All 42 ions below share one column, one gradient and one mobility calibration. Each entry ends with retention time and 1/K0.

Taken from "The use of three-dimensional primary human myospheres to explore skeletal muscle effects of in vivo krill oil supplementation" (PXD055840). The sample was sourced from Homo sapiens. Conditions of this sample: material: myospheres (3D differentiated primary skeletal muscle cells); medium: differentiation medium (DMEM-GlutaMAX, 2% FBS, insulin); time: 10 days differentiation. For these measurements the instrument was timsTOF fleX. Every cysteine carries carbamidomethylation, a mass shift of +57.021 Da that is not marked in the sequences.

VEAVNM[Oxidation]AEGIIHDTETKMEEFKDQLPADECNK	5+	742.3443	35.9	0.900
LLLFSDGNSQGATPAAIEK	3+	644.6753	32.3	0.912
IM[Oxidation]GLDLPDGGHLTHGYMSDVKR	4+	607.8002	24.8	0.884
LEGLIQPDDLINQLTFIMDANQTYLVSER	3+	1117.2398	42.1	1.087
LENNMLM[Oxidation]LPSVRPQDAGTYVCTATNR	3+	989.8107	31.6	1.041
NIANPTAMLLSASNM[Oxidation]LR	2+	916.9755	37.6	1.093
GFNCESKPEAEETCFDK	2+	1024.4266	16.3	1.127
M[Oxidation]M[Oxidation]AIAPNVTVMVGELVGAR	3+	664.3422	41.6	0.973
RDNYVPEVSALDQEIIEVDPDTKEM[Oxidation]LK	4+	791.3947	33.8	0.988
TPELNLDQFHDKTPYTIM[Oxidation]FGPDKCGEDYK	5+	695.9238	30.3	0.946
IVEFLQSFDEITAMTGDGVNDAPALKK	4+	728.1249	41.3	0.927
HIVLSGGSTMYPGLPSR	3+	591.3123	25.3	0.895
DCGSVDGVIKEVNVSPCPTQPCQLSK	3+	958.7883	28.3	1.001
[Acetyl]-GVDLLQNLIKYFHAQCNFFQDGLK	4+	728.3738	35.8	0.906
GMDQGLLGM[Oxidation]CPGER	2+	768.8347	22.6	0.973
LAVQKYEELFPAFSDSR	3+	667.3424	34.2	0.861
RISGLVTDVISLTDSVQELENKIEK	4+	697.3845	42.0	0.939
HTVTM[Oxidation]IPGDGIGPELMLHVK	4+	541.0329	30.7	0.857
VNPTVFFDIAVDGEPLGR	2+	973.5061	41.8	1.128
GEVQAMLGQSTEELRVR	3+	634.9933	28.3	0.865
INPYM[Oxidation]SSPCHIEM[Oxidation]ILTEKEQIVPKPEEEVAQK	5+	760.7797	30.0	0.964
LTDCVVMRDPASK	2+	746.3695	16.6	0.991
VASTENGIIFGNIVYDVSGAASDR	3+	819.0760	40.5	0.918
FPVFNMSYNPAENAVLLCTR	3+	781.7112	40.3	0.979
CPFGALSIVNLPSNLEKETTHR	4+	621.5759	34.7	0.865
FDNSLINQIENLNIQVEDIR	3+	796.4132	42.0	0.924
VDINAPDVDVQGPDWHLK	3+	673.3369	30.4	0.859
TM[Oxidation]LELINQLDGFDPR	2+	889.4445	36.9	1.075
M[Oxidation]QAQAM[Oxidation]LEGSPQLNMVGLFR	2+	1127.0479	36.4	1.217
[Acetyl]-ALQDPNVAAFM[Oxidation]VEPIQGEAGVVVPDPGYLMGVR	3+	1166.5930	39.3	1.108
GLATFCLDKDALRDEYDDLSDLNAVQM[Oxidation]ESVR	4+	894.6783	35.9	1.044
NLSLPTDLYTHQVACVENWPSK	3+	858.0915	37.5	0.943
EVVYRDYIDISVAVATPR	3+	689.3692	33.4	0.938
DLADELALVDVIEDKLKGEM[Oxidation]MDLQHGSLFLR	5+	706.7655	42.1	0.922
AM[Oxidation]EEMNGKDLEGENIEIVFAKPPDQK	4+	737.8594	29.2	0.935
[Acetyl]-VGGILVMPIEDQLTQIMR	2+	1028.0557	36.0	1.168
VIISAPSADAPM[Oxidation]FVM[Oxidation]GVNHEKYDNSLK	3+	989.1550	26.7	1.084
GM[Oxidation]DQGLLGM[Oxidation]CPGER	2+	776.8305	19.0	0.976
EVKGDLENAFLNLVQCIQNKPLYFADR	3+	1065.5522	42.0	1.064
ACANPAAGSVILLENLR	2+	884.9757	36.5	1.081
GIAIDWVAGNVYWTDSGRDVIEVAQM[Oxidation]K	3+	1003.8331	39.4	1.076
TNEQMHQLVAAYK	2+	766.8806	18.9	0.977